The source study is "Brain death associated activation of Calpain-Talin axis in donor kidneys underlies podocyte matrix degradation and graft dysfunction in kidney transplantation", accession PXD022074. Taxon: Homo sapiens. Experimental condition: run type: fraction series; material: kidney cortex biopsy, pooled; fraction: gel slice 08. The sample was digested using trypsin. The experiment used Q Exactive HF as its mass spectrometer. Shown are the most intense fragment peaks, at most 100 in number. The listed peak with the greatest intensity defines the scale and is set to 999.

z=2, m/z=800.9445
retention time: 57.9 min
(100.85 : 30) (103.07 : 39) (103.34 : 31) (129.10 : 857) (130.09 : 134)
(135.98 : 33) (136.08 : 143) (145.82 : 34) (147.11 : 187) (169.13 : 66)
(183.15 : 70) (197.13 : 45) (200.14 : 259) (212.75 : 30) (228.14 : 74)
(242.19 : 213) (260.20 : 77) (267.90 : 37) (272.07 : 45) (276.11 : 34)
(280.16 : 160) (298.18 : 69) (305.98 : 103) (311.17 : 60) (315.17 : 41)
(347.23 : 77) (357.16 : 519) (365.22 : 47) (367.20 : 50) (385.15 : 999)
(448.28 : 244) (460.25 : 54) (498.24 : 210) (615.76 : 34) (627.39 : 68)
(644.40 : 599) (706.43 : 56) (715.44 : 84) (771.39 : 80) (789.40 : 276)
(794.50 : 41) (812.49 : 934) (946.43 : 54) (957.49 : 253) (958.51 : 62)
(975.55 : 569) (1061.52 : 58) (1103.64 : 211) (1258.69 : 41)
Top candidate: C(pyrocam)GALLKYPAPVTSLK (confidence 0.70)
Neutral mass: 1599.874 Da
Interpreted peaks:
| m/z | ion |
|---|---|
| 147.11 | y1 |
| 260.20 | y2 |
| 347.23 | y3 |
| 448.28 | y4 |
| 644.40 | y6 |
| 715.44 | y7 |
| 812.49 | y8 |
| 975.55 | y9 |
| 1103.64 | y10 |
| 272.07 | b3 |
| 385.15 | b4 |
| 498.24 | b5 |
| 789.40 | b7 |
| 957.49 | b9 |
| 129.10 | y1-H2O |
| 130.09 | y1-NH3 |
| 242.19 | y2-H2O |
| 771.39 | b7-H2O |
| 357.16 | a4 |
| 169.13 | int PV-CO |
| 197.13 | int PV |
| 280.16 | int PVT-H2O |
| 298.18 | int PVT |
| 365.22 | int PAPV |
| 460.25 | int KYPA |
| 136.08 | immonium Y |